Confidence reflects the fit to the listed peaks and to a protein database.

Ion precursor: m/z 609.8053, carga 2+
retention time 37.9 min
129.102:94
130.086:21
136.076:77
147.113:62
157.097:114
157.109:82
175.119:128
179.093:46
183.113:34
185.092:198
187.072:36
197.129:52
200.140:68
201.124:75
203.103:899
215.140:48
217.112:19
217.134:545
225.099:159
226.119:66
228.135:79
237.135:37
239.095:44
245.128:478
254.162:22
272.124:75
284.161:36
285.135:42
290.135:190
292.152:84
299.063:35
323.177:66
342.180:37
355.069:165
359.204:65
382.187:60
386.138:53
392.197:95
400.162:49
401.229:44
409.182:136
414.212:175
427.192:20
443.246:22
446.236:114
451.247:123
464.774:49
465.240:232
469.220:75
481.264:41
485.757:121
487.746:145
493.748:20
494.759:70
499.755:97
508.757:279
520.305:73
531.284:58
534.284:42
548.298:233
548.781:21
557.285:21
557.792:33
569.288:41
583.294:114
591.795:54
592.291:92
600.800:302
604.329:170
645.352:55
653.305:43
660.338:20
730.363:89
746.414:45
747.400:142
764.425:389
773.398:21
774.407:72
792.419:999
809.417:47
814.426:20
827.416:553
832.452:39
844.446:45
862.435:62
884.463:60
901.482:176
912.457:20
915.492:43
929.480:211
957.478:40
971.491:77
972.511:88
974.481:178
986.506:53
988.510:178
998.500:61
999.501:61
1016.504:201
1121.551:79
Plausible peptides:
1) PFFPFHSPSR, very strong, 99%
Molecular formula: C60H79N15O13
Calculated monoisotopic mass: 1217.5982 Da
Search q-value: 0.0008
Observed mass: 1217.596 Da
Assignments:
157.109: y1-H2O
175.119: y1
217.134: a2
245.128: b2
272.124: internal SPS
292.152: y5^2
342.180: y3-NH3
359.204: y3
382.187: internal PFH
392.197: b3
409.182: internal HSPS
414.212: y7^2
446.236: y4
469.220: internal PFHS
487.746: y8^2
583.294: y5
600.800: parent-H2O^2
653.305: internal PFHSPS
730.363: y6
827.416: y7
974.481: y8
1121.551: y9

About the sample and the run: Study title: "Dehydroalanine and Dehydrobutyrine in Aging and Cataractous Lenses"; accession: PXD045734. The sample was taken from Homo sapiens. Experimental condition: material: lens fiber cells; extract: urea-insoluble fraction. The protease here was trypsin. Which instrument and fragmentation? Q Exactive and HCD.